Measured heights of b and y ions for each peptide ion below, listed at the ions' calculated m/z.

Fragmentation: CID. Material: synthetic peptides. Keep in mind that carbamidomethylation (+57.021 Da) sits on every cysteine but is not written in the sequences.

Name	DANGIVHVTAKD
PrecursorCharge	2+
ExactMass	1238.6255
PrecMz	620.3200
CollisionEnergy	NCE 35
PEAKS
262.140	7 (y2)
301.114	3 (b3)
333.177	5 (y3)
358.136	12 (b4)
385.214	2 (y7++)
403.711	2 (b8++)
434.225	12 (y4)
441.756	3 (y8++)
454.235	7 (b9++)
470.267	7 (y9++)
471.220	5 (b5)
489.754	7 (b10++)
527.288	27 (y10++)
533.293	10 (y5)
553.801	100 (b11++)
562.807	88 (y11++)
570.288	8 (b6)
670.352	19 (y6)
707.347	10 (b7)
769.420	32 (y7)
806.416	20 (b8)
882.504	7 (y8)
907.463	12 (b9)
939.526	8 (y9)
978.500	19 (b10)
1053.569	2 (y10)
1124.606	3 (y11)

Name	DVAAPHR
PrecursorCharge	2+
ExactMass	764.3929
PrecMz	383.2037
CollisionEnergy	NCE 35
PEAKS
175.119	14 (y1)
215.103	41 (b2)
240.638	4 (y4++)
276.156	42 (y5++)
286.140	37 (b3)
296.148	4 (b6++)
312.178	8 (y2)
325.690	14 (y6++)
357.177	48 (b4)
409.231	83 (y3)
454.230	4 (b5)
480.268	40 (y4)
551.305	100 (y5)
591.289	5 (b6)
650.373	2 (y6)

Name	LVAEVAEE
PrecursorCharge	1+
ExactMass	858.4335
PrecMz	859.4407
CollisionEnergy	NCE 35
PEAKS
348.140	1 (y3)
413.239	11 (b4)
447.209	7 (y4)
512.308	30 (b5)
576.251	6 (y5)
583.345	37 (b6)
647.288	13 (y6)
712.388	100 (b7)
746.357	4 (y7)